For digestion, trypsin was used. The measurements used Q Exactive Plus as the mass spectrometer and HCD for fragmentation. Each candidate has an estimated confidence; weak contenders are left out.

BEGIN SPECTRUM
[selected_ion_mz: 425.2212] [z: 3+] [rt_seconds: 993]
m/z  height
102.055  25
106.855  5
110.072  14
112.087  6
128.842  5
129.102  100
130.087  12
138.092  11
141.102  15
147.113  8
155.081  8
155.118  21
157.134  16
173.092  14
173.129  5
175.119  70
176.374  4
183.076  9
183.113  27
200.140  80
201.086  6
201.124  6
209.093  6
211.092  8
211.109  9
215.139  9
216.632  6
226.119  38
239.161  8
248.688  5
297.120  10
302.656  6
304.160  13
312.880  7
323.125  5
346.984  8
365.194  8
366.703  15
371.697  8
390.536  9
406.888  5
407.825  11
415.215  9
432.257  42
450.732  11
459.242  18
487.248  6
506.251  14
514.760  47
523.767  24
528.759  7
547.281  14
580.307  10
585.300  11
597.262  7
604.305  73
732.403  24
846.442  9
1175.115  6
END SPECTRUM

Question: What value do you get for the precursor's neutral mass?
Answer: Evaluating 3 × (m/z − 1.00728) gives 1272.642 Da.

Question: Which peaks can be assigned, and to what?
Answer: 175.119 = y_1+ +R, 304.160 = y_2+ +E, 432.257 = y_3+ +K, 216.632 = y_3++, 547.281 = y_4+ +D, 604.305 = y_5+ +G, 302.656 = y_5++, 732.403 = y_6+ +K, 366.703 = y_6++, 846.442 = y_7+ +N, 459.242 = y_8++ +A, 523.767 = y_9++ +E, 580.307 = y_10++ +L, 415.215 = y_7-NH3++, 450.732 = y_8-NH3++, 514.760 = y_9-H2O++, 211.109 = b_2-NH3+, 200.140 = a_2+, 173.092 = int EA-CO, 183.076 = int EA-H2O, 201.086 = int EA, 102.055 = imm E, 112.087 = imm R-NH3

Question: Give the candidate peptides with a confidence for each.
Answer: NLEANKGDKER
Confidence: firm
Lower-ranked matches: none in contention